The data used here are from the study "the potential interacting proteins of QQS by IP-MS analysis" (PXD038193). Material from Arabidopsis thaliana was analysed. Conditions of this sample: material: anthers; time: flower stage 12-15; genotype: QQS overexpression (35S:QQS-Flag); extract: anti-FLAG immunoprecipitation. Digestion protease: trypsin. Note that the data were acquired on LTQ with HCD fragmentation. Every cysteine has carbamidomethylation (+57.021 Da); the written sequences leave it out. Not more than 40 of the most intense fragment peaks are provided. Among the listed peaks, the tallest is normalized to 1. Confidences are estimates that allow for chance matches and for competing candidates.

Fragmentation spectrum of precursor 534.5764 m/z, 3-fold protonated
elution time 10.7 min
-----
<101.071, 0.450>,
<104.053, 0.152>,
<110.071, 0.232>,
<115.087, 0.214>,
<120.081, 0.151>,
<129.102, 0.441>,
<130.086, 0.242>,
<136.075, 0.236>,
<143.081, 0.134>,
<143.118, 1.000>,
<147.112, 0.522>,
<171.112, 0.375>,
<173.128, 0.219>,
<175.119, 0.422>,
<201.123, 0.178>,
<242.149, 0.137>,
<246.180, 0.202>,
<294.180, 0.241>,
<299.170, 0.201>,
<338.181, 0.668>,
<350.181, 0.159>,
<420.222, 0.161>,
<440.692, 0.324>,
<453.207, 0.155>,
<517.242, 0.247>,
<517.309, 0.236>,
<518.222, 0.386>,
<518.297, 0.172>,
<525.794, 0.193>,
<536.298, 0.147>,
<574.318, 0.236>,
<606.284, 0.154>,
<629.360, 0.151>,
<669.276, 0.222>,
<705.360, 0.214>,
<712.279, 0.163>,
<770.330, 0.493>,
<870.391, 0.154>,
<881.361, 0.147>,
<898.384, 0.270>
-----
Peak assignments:
| m/z | ion |
|---|---|
| 147.11 | y1 +K |
| 246.18 | y2 +V |
| 173.13 | y3^2 +V |
| 574.32 | y5 +DN |
| 705.36 | y6 +M |
| 143.08 | b2 +AA |
| 712.28 | b7 |
| 129.10 | y1-H2O |
| 130.09 | y1-NH3 |
| 115.09 | a2 |
| 104.05 | imm M |
| 110.07 | imm H |
Putative IDs:
1. AACHASNANMDNVVK (confidence 0.99)
Mods: only the fixed ones
Theoretical neutral mass: 1600.7086 Da
Precursor mass error: -0.8 ppm
Matched intensity: 28%
Cleavages seen: 7 of 14
Observed mass: 1600.707 Da
Residues the ladder does not order: C3-N7, A8-N9, D11-N12